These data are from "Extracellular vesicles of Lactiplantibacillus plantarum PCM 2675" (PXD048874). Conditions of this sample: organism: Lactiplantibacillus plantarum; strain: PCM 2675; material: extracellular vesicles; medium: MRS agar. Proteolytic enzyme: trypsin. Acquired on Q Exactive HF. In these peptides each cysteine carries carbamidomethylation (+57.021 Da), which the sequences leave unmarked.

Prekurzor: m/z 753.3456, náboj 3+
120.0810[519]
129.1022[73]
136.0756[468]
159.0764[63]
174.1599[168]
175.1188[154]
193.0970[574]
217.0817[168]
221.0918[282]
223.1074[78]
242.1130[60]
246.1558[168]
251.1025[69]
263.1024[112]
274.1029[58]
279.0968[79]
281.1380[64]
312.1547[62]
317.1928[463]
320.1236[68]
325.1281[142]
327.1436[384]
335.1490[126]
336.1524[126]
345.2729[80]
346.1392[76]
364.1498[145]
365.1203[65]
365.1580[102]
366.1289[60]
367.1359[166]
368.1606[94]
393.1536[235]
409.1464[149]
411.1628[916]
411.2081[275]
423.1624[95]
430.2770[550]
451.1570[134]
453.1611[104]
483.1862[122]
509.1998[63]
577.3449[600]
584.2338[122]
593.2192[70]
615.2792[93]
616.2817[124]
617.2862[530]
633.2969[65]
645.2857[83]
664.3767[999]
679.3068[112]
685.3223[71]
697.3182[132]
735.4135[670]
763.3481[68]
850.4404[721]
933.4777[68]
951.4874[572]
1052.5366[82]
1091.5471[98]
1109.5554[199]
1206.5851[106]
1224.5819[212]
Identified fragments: 120.08 is Imm-F, 136.08 is Imm-Y, 159.08 is GT internal, 175.12 is y(1), 193.10 is a(2), 217.08 is DT internal, 221.09 is b(2), 223.11 is SY-CO internal, 246.16 is y(2), 251.10 is SY internal, 263.10 is FD internal, 274.10 is DGT internal, 279.10 is YD internal, 317.19 is y(3), 346.14 is FDT-H2O internal, 364.15 is FDT internal, 366.13 is SYD internal, 368.16 is b(3), 430.28 is y(4), 453.16 is SSYD internal, 483.19 is b(4), 577.34 is y(5), 584.23 is b(5), 664.38 is y(6), 679.31 is b(6)-H2O, 685.32 is y(13)-H2O^2+, 697.32 is b(6), 735.41 is y(7), 850.44 is y(8), 933.48 is y(9)-H2O, 951.49 is y(9), 1052.54 is y(10), 1091.55 is y(11)-H2O, 1109.56 is y(11), 1224.58 is y(12)
Peptide matches:
#1 GYFDTLSSYDGTTDASFIAAR (0.99)
PTMs: none | Error: -1.1 ppm | Matched intensity: 66% | Backbone bonds with an ion: 17 of 20 | Neutral mass: 2257.015 Da | Order not shown by the fragments: G1-Y2, S7-Y9